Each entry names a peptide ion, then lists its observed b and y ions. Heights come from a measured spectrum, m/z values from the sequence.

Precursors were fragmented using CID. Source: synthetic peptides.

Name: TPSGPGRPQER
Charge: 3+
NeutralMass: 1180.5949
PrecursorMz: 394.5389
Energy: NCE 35
peak_list:
  175.119: 158  # y1
  199.108: 1473  # b2
  286.140: 517  # b3
  304.162: 122  # y2
  327.172: 253  # b7(2+)
  343.161: 346  # b4
  343.191: 346  # y5(2+)
  371.701: 126  # y6(2+)
  375.698: 869  # b8(2+)
  420.228: 2247  # y7(2+)
  432.220: 37  # y3
  439.728: 110  # b9(2+)
  440.214: 97  # b5
  448.738: 2947  # y8(2+)
  492.254: 10000  # y9(2+)
  497.235: 344  # b6
  504.249: 178  # b10(2+)
  529.273: 156  # y4
  540.781: 1490  # y10(2+)
  653.337: 11  # b7

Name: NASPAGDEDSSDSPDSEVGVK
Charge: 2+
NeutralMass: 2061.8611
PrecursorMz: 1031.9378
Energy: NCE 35
peak_list:
  303.203: 97  # y3
  370.172: 5  # b4
  402.271: 177  # y4
  441.209: 61  # b5
  498.231: 29  # b6
  516.746: 11  # y10(2+)
  531.314: 72  # y5
  560.262: 33  # y11(2+)
  613.258: 83  # b7
  618.346: 474  # y6
  733.373: 61  # y7
  742.300: 196  # b8
  830.425: 1282  # y8
  847.355: 58  # y17(2+)
  857.327: 412  # b9
  895.882: 10000  # y18(2+)
  917.457: 1449  # y9
  939.398: 4639  # y19(2+)
  944.359: 217  # b10
  1119.516: 484  # y11
  1146.418: 684  # b12
  1206.548: 920  # y12
  1233.450: 410  # b13
  1321.575: 585  # y13
  1330.503: 28  # b14
  1445.530: 187  # b15
  1450.618: 558  # y14
  1532.562: 55  # b16
  1565.645: 137  # y15
  1622.666: 643  # y16
  1661.604: 125  # b17
  1693.703: 103  # y17
  1760.673: 312  # b18
  1790.756: 652  # y18
  1817.694: 23  # b19
  1877.788: 35  # y19
  1916.763: 283  # b20

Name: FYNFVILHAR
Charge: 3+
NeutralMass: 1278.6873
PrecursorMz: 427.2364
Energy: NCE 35
peak_list:
  175.119: 52  # y1
  192.111: 108  # y3(2+)
  246.156: 170  # y2
  248.653: 153  # y4(2+)
  305.195: 295  # y5(2+)
  311.139: 1033  # b2
  354.729: 402  # y6(2+)
  383.215: 693  # y3
  485.285: 10000  # y8(2+)
  496.299: 716  # y4
  517.777: 37  # b8(2+)
  553.295: 11  # b9(2+)
  566.817: 2925  # y9(2+)
  572.250: 445  # b4
  609.383: 928  # y5
  671.319: 184  # b5
  708.452: 384  # y6
  784.403: 118  # b6
  855.520: 21  # y7
  897.487: 7  # b7

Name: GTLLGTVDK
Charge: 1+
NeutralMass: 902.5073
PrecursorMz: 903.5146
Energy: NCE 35
peak_list:
  262.140: 615  # y2
  272.160: 581  # b3
  361.208: 3000  # y3
  385.245: 1567  # b4
  442.266: 547  # b5
  462.256: 3735  # y4
  519.277: 10000  # y5
  543.314: 1163  # b6
  632.361: 8936  # y6
  642.382: 1757  # b7
  745.445: 4976  # y7
  757.409: 2188  # b8
  846.493: 490  # y8

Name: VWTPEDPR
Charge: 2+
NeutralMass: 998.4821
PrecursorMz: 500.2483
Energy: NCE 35
peak_list:
  175.119: 251  # y1
  272.172: 10000  # y2
  286.155: 3206  # b2
  307.151: 51  # y5(2+)
  357.674: 229  # y6(2+)
  387.199: 3328  # y3
  387.203: 3328  # b3
  450.714: 210  # y7(2+)
  484.255: 17  # b4
  516.241: 60  # y4
  613.294: 4502  # y5
  613.298: 4502  # b5
  714.342: 6074  # y6
  728.325: 5400  # b6
  825.378: 28  # b7
  900.421: 33  # y7

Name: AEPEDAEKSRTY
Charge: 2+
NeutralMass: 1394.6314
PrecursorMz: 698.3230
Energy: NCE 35
peak_list:
  201.087: 11  # b2
  283.129: 163  # y2
  298.140: 9  # b3
  392.203: 5  # y6(2+)
  427.182: 32  # b4
  427.722: 26  # y7(2+)
  435.696: 12  # b8(2+)
  439.230: 122  # y3
  485.235: 457  # y8(2+)
  526.262: 448  # y4
  542.209: 194  # b5
  549.757: 146  # y9(2+)
  557.262: 371  # b10(2+)
  598.283: 10000  # y10(2+)
  607.786: 837  # b11(2+)
  613.246: 166  # b6
  654.357: 673  # y5
  662.804: 152  # y11(2+)
  742.289: 120  # b7
  783.400: 230  # y6
  854.437: 315  # y7
  870.384: 17  # b8
  957.416: 43  # b9
  969.464: 294  # y8
  1098.506: 43  # y9
  1113.517: 66  # b10
  1195.559: 438  # y10

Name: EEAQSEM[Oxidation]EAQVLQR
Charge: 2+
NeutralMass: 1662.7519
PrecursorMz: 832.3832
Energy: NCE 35
peak_list:
  259.092: 170  # b2
  303.178: 2549  # y2
  330.130: 267  # b3
  416.262: 10000  # y3
  422.238: 99  # y7(2+)
  458.188: 494  # b4
  495.755: 47  # y8(2+)
  515.330: 7559  # y4
  545.220: 311  # b5
  560.277: 11  # y9(2+)
  603.793: 361  # y10(2+)
  643.389: 5513  # y5
  667.822: 1899  # y11(2+)
  674.263: 743  # b6
  703.341: 4087  # y12(2+)
  714.426: 3672  # y6
  767.862: 143  # y13(2+)
  821.298: 473  # b7
  843.468: 2422  # y7
  950.341: 781  # b8
  990.504: 4280  # y8
  1021.378: 1741  # b9
  1119.546: 2413  # y9
  1149.436: 2581  # b10
  1206.578: 6597  # y10
  1248.505: 5332  # b11
  1334.637: 542  # y11
  1361.589: 2255  # b12
  1405.674: 214  # y12
  1489.647: 1686  # b13

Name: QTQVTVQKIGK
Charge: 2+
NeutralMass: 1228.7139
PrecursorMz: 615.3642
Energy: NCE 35
peak_list:
  204.134: 1982  # y2
  230.114: 735  # b2
  287.190: 61  # y5(2+)
  317.218: 2350  # y3
  358.172: 961  # b3
  387.248: 304  # y7(2+)
  436.782: 397  # y8(2+)
  445.313: 2340  # y4
  457.241: 1075  # b4
  457.259: 1075  # b8(2+)
  500.811: 1434  # y9(2+)
  513.801: 199  # b9(2+)
  542.311: 2581  # b10(2+)
  551.335: 2661  # y10(2+)
  558.288: 1462  # b5
  573.372: 3914  # y5
  657.357: 470  # b6
  672.440: 3425  # y6
  773.488: 10000  # y7
  785.415: 1161  # b7
  872.556: 4209  # y8
  913.510: 570  # b8
  1000.615: 3242  # y9
  1026.594: 2227  # b9
  1083.616: 883  # b10
  1101.663: 555  # y10

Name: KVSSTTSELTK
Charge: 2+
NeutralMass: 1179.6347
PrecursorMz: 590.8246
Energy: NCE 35
peak_list:
  228.171: 669  # b2
  248.160: 1014  # y2
  252.145: 103  # b5(2+)
  289.163: 48  # y5(2+)
  315.203: 206  # b3
  346.185: 30  # b7(2+)
  361.245: 1497  # y3
  390.211: 56  # y7(2+)
  402.235: 227  # b4
  410.706: 103  # b8(2+)
  433.727: 97  # y8(2+)
  467.248: 665  # b9(2+)
  477.243: 142  # y9(2+)
  490.287: 356  # y4
  503.282: 397  # b5
  517.772: 765  # b10(2+)
  577.319: 707  # y5
  604.330: 246  # b6
  678.367: 1109  # y6
  691.362: 207  # b7
  779.415: 977  # y7
  820.405: 1322  # b8
  866.447: 1315  # y8
  933.489: 1760  # b9
  953.479: 10000  # y9
  1034.536: 1482  # b10
  1052.547: 4758  # y10